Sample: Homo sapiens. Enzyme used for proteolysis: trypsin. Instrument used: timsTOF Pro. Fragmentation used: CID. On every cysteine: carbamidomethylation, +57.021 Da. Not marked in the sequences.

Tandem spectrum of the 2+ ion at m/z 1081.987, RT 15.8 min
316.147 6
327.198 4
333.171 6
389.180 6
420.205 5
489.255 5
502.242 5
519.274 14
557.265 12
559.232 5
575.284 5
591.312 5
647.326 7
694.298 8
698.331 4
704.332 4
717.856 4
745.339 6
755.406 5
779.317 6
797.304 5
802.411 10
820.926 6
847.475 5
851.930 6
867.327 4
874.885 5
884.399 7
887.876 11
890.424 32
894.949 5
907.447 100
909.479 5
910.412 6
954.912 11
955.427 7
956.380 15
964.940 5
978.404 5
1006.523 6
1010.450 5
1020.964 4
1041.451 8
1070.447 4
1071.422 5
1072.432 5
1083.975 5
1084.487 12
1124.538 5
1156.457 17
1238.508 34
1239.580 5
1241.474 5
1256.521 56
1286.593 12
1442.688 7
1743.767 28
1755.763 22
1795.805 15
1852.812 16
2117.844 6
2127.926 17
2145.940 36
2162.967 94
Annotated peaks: none
Peptide: no peptide assigned
Measured neutral mass: 2161.959 Da